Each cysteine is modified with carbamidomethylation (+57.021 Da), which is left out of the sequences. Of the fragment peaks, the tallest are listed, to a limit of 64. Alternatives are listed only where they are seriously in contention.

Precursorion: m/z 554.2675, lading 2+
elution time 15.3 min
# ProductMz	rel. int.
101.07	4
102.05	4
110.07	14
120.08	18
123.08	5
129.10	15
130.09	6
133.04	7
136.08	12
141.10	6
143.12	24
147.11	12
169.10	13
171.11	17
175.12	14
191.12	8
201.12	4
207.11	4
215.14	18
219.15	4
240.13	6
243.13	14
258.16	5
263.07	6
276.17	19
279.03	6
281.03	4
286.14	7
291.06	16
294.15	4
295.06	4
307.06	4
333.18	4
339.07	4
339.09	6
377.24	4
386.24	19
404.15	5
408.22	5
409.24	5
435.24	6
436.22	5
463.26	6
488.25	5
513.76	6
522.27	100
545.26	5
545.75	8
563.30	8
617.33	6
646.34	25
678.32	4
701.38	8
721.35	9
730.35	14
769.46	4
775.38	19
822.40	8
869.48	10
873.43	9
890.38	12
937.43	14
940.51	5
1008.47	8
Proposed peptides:
- VADTGDIAAM(ox)K (probable, 90%)
PTMs: oxidation on M10
Elemental formula: C45H78N12O18S
Calculated mass: 1106.5278 Da
Precursor error: -6.6 ppm
Share of listed intensity explained: 38%
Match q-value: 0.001
Peptide ends: one end was not made by the enzyme
Order taken from the database: G5-I7
Fragment ions:
prec-CH4SO 2+: 522.27
a2: 143.12
b2: 171.11
y1-H2O: 129.10
y9: 937.43
y1: 147.11
y7: 721.35
y9-CH4SO: 873.43
prec-NH3 2+: 545.75
y8: 822.40
y10: 1008.47
b3: 286.14
y1-NH3: 130.09
y4: 436.22
prec-H2O 2+: 545.26
y2: 294.15

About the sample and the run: Proteins were proteolysed with trypsin. The spectra come from Orbitrap Exploris 480, and fragmentation was by HCD.